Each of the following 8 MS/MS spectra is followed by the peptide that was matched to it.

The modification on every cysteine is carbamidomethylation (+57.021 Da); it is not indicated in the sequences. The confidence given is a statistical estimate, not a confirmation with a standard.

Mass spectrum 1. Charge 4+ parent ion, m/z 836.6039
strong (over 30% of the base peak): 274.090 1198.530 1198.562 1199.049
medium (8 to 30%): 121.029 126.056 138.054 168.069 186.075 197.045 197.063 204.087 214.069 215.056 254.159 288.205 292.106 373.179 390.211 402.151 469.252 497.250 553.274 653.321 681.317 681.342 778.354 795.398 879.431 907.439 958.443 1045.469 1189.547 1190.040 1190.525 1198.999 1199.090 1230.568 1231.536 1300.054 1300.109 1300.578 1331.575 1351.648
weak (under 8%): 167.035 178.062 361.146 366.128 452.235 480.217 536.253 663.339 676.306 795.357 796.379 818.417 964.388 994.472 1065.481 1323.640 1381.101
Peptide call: RPGGEPSPEGTTGQSYNQYSQR with O-linked sugar of composition HexNAc1Hex1NeuAc2 (+947.323 Da) (unlocalised), probable, 90%
Fragment assignments:
390.211  y3
553.274  y4
958.443  y7
1045.469  y8
1230.568  y10
1331.575  y11
254.159  b2
497.250  b5
681.342  b7
907.439  b9
1065.481  b11
1351.648  b14
676.306  b14++
373.179  y3-NH3
536.253  y4-NH3
778.354  y6-NH3
480.217  b5-NH3
469.252  a5
879.431  a9
1323.640  a14
138.054  HexNAc fragment
168.069  HexNAc-2H2O
186.075  HexNAc-H2O
204.087  HexNAc
274.090  NeuAc-H2O
292.106  NeuAc
1198.562  Y0++
1300.109  Y1++

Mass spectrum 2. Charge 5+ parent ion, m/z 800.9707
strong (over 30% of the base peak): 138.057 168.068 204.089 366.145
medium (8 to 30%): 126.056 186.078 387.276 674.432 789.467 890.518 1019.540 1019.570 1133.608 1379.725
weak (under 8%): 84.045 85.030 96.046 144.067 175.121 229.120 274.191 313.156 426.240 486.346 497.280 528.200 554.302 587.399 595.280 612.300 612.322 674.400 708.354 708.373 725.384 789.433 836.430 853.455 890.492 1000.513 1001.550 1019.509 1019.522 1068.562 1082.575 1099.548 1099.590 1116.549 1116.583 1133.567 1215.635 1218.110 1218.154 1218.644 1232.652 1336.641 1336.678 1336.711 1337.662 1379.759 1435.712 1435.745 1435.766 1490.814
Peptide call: LDAPTNLQFVNETDSTVLVR with an N-glycan of about 1769 Da, composition not settled, probable, 90%
Fragment assignments:
175.121  y1
274.191  y2
387.276  y3
486.346  y4
587.399  y5
674.432  y6
789.433  y7
890.492  y8
1019.540  y9
1133.567  y10
1232.652  y11
1379.725  y12
229.120  b2
612.300  b6
725.384  b7
853.455  b8
1000.513  b9
1099.590  b10
1116.549  y10-NH3
1215.635  y11-NH3
595.280  b6-NH3
708.354  b7-NH3
836.430  b8-NH3
138.057  HexNAc fragment
144.067  HexNAc fragment
168.068  HexNAc-2H2O
186.078  HexNAc-H2O
204.089  HexNAc
366.145  HexHexNAc
528.200  Hex2HexNAc
1116.583  Y0++
1218.110  Y1++
426.240  int(PTNL)
554.302  int(PTNLQ)
84.045  immonium E-H2O

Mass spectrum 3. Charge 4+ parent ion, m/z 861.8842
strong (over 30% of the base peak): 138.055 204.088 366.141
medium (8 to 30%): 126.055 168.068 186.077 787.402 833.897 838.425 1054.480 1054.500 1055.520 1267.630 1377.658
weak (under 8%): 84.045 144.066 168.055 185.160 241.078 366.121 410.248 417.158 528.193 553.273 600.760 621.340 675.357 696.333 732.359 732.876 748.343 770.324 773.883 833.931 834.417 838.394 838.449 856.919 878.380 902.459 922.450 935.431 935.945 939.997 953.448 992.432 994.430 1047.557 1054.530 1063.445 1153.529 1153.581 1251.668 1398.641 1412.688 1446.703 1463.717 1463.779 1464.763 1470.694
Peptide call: VLPVNVTDYCQLVR, glycosylated (about 1769 Da of glycan, composition uncertain), probable, 90%
Fragment assignments:
675.357  y5
838.425  y6
953.448  y7
1054.500  y8
1153.581  y9
1267.630  y10
1463.717  y12
732.359  y12++
935.431  y7-H2O
1446.703  y12-NH3
138.055  HexNAc fragment
144.066  HexNAc fragment
168.068  HexNAc-2H2O
186.077  HexNAc-H2O
204.088  HexNAc
366.141  HexHexNAc
528.193  Hex2HexNAc
838.449  Y0++
939.997  Y1++
84.045  immonium Q-NH3

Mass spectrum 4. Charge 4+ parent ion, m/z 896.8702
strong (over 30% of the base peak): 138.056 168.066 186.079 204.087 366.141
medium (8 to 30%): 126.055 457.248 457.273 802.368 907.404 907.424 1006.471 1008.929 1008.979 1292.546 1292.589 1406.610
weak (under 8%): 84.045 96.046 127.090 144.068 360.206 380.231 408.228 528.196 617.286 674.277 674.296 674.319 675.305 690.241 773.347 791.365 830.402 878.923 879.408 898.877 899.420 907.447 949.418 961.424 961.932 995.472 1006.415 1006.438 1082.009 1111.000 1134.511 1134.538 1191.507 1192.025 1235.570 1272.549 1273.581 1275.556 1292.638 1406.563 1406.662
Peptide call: GPPGVNGTQGFQGCPGQR plus an N-glycan near 1769 Da; its composition is open, taking the precursor as the M+2 isotope peak, probable, 90%
Fragment assignments:
360.206  y3
457.248  y4
617.286  y5
674.296  y6
802.368  y7
949.418  y8
1006.438  y9
1134.511  y10
1235.570  y11
1292.589  y12
1406.610  y13
830.402  y16++
878.923  y17++
408.228  b5
1275.556  y12-NH3
773.347  y15-NH3++
791.365  b9-NH3
995.472  b11-NH3
380.231  a5
138.056  HexNAc fragment
144.068  HexNAc fragment
168.066  HexNAc-2H2O
186.079  HexNAc-H2O
204.087  HexNAc
366.141  HexHexNAc
528.196  Hex2HexNAc
907.424  Y0++
1008.979  Y1++
1082.009  Y1+Fuc++
1191.507  Y3++
1272.549  Y4++
84.045  immonium Q-NH3

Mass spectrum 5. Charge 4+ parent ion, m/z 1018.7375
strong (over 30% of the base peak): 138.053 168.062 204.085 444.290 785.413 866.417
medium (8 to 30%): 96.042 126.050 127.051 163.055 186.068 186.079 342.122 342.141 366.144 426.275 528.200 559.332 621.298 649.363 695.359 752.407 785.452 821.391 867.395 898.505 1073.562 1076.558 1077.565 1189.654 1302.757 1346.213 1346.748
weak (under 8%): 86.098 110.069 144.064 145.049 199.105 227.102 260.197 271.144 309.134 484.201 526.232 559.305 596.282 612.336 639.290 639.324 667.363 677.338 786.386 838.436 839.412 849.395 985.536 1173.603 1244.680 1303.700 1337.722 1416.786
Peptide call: GNVISSHGNPILLNSSIPEDPSIK with an N-glycan of about 1582 Da, composition not settled, taking the precursor as the M+2 isotope peak, probable, 90%
Fragment assignments:
260.197  y2
444.290  y4
559.305  y5
785.413  y7
898.505  y8
985.536  y9
271.144  b3
695.359  b7
866.417  b9
1076.558  b11
1189.654  b12
1416.786  b14
752.407  b15++
426.275  y4-H2O
677.338  b7-H2O
849.395  b9-NH3
667.363  a7
138.053  HexNAc fragment
144.064  HexNAc fragment
168.062  HexNAc-2H2O
186.079  HexNAc-H2O
204.085  HexNAc
366.144  HexHexNAc
528.200  Hex2HexNAc
1244.680  Y0++
1346.213  Y1++
309.134  int(HGN)
86.098  immonium L/I
110.069  immonium H

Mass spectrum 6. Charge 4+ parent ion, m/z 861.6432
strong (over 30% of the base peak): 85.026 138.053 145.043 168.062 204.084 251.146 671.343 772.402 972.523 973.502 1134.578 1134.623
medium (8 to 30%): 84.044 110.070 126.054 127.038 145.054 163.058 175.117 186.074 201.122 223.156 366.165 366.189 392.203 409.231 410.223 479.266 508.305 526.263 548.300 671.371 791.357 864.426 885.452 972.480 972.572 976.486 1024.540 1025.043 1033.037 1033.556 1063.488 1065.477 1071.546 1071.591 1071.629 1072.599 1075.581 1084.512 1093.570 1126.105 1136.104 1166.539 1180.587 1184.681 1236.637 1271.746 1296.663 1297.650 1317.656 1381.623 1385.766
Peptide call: HLDLSN[+1378.4757]NSLVSLTYVSFR, probable, 90%
Fragment assignments:
175.117  y1
671.343  y5
772.402  y6
972.523  y8
1071.591  y9
1184.681  y10
1385.766  y12
251.146  b2
479.266  b4
1093.570  b10
1180.587  b11
976.486  b9-H2O
223.156  a2
138.053  HexNAc fragment
168.062  HexNAc-2H2O
186.074  HexNAc-H2O
204.084  HexNAc
1033.037  Y0++
1134.578  Y1++
110.070  immonium H

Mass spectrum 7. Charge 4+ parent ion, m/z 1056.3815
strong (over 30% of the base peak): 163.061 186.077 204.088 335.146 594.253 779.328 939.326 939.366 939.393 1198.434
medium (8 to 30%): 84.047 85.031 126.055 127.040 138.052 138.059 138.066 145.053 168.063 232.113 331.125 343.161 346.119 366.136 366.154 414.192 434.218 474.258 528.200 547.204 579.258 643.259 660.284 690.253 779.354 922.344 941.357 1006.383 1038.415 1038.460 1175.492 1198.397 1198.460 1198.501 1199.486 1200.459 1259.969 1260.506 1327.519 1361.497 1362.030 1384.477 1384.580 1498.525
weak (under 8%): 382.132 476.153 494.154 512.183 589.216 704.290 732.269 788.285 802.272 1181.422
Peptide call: EN[+1702.5813]SSEICSNNGECVCGQCVCR selected as M+1, probable, 90%
Fragment assignments:
335.146  y2
434.218  y3
594.253  y4
779.328  y6
939.366  y7
1038.415  y8
1198.460  y9
1327.519  y10
331.125  b3
547.204  b5
660.284  b6
922.344  y7-NH3
1181.422  y9-NH3
643.259  b6-NH3
168.063  HexNAc-2H2O
186.077  HexNAc-H2O
204.088  HexNAc
366.136  HexHexNAc
528.200  Hex2HexNAc
1259.969  Y0++
1361.497  Y1++
346.119  int(CGQ)
476.153  int(CSNN)

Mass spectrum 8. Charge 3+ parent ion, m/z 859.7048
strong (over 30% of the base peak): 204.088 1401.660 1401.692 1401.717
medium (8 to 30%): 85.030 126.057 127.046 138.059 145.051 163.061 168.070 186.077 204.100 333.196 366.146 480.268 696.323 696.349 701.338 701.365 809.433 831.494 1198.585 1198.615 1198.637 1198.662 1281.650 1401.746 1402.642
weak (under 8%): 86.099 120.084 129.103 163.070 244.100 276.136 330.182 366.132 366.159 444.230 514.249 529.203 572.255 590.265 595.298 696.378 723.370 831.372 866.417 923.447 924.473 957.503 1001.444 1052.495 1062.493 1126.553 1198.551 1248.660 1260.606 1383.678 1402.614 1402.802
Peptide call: FQNITDFWK plus an N-glycan near 1379 Da; its composition is open, probable, 90%
Fragment assignments:
333.196  y2
480.268  y3
595.298  y4
696.323  y5
809.433  y6
923.447  y7
276.136  b2
866.417  b7
1052.495  b8
129.103  y1-H2O
701.338  b6-H2O
186.077  HexNAc-H2O
204.088  HexNAc
366.146  HexHexNAc
1198.585  Y0
1401.660  Y1
86.099  immonium L/I

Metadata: Sample species: Homo sapiens. Raw data were re-searched with three search engines and a combined score under target-decoy FDR control. Runs are repeated analyses of the same fibroblast line, with no experimental groups. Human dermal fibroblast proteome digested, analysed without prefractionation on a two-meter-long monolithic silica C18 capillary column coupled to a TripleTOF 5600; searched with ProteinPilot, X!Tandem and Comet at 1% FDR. Protease: trypsin. Note that the instrument was TripleTOF 5600.